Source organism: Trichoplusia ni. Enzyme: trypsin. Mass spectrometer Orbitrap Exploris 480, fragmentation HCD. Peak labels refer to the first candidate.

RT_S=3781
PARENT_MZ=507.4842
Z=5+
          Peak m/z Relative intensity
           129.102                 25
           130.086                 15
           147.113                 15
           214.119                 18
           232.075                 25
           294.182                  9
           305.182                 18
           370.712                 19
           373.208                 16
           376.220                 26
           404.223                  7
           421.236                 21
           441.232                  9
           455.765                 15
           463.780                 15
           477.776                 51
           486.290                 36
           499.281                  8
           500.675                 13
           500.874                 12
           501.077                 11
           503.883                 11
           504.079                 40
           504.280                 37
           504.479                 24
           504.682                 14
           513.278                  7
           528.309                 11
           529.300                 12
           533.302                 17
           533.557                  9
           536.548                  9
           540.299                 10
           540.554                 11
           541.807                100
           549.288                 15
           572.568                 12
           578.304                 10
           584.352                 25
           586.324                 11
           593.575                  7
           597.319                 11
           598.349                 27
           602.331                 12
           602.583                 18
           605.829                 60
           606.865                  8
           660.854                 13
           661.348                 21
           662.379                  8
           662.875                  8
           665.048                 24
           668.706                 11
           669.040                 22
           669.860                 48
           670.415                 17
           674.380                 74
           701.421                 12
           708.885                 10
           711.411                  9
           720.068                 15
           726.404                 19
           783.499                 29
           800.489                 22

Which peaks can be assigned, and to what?
147.113 y(1) +K
305.182 y(3) +GT
376.220 y(4) +A
513.278 y(5) +H
549.288 y(10)²⁺
605.829 y(11)²⁺ +L
404.223 y(11)³⁺
669.860 y(12)²⁺ +Q
726.404 y(13)²⁺ +L
370.712 b(6)²⁺
421.236 b(7)²⁺ +T
477.776 b(8)²⁺ +L
541.807 b(9)²⁺ +Q
598.349 b(10)²⁺ +L
662.379 b(11)²⁺ +Q
674.380 b(17)³⁺
720.068 b(18)³⁺ +H
129.102 y(1)-H2O
130.086 y(1)-NH3
597.319 y(11)-NH3²⁺
660.854 y(12)-H2O²⁺
661.348 y(12)-NH3²⁺
503.883 p-H2O⁵⁺
504.079 p-NH3⁵⁺
504.280 p-NH3⁵⁺+i
504.479 p-NH3⁵⁺+2i
504.682 p-NH3⁵⁺+3i

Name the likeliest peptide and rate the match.
LRAQRDTLQLQLERIGEHAGTK
Match probability: 0.99

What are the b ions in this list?
b6, b7, b8, b9, b10, b11, b17 and b18.

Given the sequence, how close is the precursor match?
That is an error of -1.5 ppm, since the calculated m/z is 507.4850.

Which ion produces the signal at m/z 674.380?
m/z 674.380 corresponds to b(17)³⁺, i.e. the first 17 residues (LRAQRDTLQLQLERIGE), charge 3+.

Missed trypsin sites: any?
Uncut after R2, R5 and R14; total 3.